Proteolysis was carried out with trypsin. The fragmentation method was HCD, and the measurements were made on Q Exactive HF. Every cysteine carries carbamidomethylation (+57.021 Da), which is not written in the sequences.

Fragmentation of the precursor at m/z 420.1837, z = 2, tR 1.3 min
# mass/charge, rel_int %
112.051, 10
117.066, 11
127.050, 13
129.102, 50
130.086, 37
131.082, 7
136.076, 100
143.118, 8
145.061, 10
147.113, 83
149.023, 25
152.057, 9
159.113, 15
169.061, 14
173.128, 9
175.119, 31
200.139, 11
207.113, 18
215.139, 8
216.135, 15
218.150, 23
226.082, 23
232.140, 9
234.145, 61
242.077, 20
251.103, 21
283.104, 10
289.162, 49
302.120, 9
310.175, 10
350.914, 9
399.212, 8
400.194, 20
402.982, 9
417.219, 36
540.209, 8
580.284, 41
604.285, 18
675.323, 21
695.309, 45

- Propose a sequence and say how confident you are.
  GSDYQGGR, 99%

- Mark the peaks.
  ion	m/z
y1 +R	175.119
y2 +G	232.140
y3 +G	289.162
y4 +Q	417.219
y5 +Y	580.284
y6 +D	695.309
b2 +GS	145.061
y4-H2O	399.212
y4-NH3	400.194
b2-H2O	127.050
b3-H2O	242.077
a2	117.066
imm. Y	136.076

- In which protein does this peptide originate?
  Protein SUPPRESSOR OF QUENCHING 1, chloroplastic (SOQ1, Q8VZ10, Arabidopsis thaliana), residues 667 to 674; it is shared, with other genes numbering 4.

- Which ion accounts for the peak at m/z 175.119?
  Assignment for m/z 175.119: y1, i.e. the last residue (R), charge 1+.